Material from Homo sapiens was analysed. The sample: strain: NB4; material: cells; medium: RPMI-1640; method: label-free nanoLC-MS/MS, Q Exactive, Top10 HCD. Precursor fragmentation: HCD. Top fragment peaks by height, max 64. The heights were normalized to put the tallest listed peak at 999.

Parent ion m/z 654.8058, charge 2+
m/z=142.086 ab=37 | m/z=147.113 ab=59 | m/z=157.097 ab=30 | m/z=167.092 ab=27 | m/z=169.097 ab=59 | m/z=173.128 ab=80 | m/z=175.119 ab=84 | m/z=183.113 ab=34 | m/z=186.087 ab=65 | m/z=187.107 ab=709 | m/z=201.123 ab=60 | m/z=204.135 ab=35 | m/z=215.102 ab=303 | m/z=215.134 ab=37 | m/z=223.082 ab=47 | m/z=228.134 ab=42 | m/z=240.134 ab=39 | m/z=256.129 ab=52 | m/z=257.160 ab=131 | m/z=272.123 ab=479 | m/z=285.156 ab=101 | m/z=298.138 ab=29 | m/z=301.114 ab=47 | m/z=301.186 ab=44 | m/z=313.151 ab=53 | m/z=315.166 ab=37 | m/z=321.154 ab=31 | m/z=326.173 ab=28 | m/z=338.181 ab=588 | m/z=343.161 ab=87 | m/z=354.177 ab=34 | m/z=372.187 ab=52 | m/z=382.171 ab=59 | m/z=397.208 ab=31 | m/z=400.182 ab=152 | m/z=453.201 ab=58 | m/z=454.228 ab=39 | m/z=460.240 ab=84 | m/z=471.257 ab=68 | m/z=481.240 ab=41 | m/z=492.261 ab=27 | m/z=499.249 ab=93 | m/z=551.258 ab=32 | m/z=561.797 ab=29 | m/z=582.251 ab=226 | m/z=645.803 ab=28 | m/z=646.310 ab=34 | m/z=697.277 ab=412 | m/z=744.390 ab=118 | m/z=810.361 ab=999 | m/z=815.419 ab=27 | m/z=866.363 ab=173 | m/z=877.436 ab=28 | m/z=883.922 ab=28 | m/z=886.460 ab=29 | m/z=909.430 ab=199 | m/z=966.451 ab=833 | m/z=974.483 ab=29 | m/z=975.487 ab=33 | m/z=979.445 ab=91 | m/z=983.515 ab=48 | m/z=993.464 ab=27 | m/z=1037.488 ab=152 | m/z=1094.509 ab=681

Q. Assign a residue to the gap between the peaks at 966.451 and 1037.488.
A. Spacing 71.037 -> alanine (A), residue mass 71.037.

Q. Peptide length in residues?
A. It has 12 residues.

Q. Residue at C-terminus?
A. Arginine, symbol R.

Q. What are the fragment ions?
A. y1 at 175.12, y2 at 338.18, y4 at 582.25, y5 at 697.28, y6 at 810.36, y7 at 909.43, y8 at 966.45, y9 at 1037.49, y10 at 1094.51, b2 at 215.10, b3 at 272.12, b4 at 343.16, b5 at 400.18, b6 at 499.25, y2-NH3 at 321.15, b5-H2O at 382.17, b6-H2O at 481.24, a2 at 187.11, a4 at 315.17, a5 at 372.19, a6 at 471.26, precursor-H2O^2 at 645.80, int(VG) at 157.10, int(GAG) at 186.09, int(VGA) at 228.13, int(VGAG) at 285.16, precursor-H2O^2 13C at 646.31

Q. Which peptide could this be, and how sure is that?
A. DVGAGVIDEDYR
Match confidence: 0.99